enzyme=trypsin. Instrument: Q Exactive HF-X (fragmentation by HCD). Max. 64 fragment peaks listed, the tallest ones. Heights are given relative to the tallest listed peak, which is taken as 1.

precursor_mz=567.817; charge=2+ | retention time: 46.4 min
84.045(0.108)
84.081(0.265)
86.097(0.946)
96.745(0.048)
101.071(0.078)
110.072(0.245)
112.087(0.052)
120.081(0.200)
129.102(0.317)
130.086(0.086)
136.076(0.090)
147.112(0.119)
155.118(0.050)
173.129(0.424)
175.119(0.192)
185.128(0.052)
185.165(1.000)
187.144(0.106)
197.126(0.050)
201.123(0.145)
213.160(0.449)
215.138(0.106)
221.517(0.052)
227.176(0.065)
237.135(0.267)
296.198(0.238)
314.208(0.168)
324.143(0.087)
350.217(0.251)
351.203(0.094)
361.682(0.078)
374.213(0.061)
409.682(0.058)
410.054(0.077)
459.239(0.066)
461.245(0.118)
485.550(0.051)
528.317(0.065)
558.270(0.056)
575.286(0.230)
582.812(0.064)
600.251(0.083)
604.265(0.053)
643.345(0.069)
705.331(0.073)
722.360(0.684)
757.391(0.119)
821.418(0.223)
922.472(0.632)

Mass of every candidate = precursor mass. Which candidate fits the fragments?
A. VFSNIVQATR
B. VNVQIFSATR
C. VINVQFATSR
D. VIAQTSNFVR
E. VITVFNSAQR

Which one? E, VITVFNSAQR. Looking at matched b and y ions, we get 1 for A, 1 for B, 3 for C, 3 for D and 10 for E.

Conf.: very high, 99%
Labelled peaks:
| m/z | ion |
|---|---|
| 175.12 | y1+ |
| 374.21 | y3+ |
| 461.25 | y4+ |
| 575.29 | y5+ |
| 722.36 | y6+ |
| 361.68 | y6++ |
| 821.42 | y7+ |
| 922.47 | y8+ |
| 213.16 | b2+ |
| 314.21 | b3+ |
| 558.27 | y5-NH3+ |
| 705.33 | y6-NH3+ |
| 296.20 | b3-H2O+ |
| 185.17 | a2+ |
| 173.13 | internal TV-CO |
| 187.14 | internal IT-CO |
| 197.13 | internal IT-H2O |
| 201.12 | internal TV |
| 215.14 | internal IT |
| 84.05 | immonium Q-NH3 |
| 86.10 | immonium L/I |
| 101.07 | immonium Q |
| 112.09 | immonium R-NH3 |
| 120.08 | immonium F |